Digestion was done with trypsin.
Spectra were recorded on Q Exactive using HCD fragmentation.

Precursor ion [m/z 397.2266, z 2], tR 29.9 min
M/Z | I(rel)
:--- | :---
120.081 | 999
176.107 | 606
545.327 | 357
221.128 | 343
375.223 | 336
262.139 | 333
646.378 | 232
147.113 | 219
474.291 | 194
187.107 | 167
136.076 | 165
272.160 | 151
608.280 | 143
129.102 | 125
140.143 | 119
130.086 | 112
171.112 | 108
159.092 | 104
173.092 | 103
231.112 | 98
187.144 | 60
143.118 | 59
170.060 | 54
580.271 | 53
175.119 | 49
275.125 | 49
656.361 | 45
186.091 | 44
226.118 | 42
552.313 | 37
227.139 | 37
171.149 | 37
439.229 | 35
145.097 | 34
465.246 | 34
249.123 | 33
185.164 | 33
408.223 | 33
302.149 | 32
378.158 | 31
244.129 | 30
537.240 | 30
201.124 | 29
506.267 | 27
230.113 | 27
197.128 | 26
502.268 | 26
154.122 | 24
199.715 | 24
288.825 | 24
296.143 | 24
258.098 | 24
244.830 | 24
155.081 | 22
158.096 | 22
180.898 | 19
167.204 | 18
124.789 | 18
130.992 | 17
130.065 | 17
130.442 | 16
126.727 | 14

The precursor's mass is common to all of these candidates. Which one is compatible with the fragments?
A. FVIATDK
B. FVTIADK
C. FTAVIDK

C

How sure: 0.99
Peak identities: {"imm F": 120.08, "y1-H2O": 129.10, "y1-NH3": 130.09, "AV-CO internal": 143.12, "TA-CO internal": 145.10, "y1": 147.11, "TA-H2O internal": 155.08, "AV internal": 171.11, "TA internal": 173.09, "a2": 221.13, "b2-H2O": 231.11, "y2-H2O": 244.13, "b2": 249.12, "y2": 262.14, "TAV internal": 272.16, "b3-H2O": 302.15, "y3": 375.22, "y4": 474.29, "y5": 545.33, "y6": 646.38}